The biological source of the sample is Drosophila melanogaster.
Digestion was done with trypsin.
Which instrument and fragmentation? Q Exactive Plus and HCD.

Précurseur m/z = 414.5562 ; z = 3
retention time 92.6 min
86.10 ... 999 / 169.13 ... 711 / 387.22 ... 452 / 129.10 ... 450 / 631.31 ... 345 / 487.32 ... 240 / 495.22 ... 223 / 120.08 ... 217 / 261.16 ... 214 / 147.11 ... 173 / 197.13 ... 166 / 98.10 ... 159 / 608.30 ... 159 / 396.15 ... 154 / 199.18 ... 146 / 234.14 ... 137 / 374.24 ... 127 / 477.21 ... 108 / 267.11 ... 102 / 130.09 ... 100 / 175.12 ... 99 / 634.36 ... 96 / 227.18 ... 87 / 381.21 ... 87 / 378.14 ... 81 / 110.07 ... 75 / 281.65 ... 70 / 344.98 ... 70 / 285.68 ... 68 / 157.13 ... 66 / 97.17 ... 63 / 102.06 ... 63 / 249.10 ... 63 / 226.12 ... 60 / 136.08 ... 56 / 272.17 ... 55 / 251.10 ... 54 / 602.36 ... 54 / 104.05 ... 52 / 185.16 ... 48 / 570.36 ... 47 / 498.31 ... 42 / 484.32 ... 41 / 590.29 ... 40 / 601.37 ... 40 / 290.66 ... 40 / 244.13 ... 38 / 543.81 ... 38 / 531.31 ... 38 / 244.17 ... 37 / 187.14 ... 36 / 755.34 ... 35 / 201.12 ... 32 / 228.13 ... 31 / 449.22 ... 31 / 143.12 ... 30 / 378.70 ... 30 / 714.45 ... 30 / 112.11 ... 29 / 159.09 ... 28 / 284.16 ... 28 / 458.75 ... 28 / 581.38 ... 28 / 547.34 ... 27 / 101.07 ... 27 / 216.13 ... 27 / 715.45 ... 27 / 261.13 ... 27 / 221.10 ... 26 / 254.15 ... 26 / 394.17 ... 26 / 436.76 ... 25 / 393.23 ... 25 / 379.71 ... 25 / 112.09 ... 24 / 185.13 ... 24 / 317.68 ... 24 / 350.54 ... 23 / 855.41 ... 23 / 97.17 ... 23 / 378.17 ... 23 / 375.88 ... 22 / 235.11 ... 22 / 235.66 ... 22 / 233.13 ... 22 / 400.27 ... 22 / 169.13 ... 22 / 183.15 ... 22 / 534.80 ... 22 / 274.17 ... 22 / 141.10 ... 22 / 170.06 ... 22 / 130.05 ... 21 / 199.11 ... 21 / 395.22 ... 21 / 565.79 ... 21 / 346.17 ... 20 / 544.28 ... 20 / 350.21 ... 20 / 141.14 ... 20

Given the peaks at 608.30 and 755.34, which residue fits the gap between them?
A gap of 147.04 fits methionine (M) with oxidation, residue mass 147.04.

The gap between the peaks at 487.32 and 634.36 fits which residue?
They sit 147.04 apart, and that matches methionine (M) with oxidation (residue mass 147.04).

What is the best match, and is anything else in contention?
1. EHEVIM(+15.99)LINK | 99%

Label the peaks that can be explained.
imm L/I (86.10), y1-18 (129.10), y4 (487.32), b4 (495.22), y2 (261.16), y1 (147.11), b5 (608.30), b3 (396.15), y3 (374.24), b4-18 (477.21), b2 (267.11), y1-17 (130.09), y5 (634.36), b3-18 (378.14), imm H (110.07), y5-64^2+ (285.68), a1 (102.06), b2-18 (249.10), imm M (104.05), y5-64 (570.36), b5-18 (590.29), y2-17 (244.13), y4^2+ (244.17), b6 (755.34), precursor-64^3+ (393.23), y5^2+ (317.68), b6^2+ (378.17)

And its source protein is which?
Short stop, isoform H (shot, A1Z9J3), residues 6062 to 6071.

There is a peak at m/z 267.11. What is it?
mz=267.11; ion=b2; description=the first 2 residues (EH), charge 1+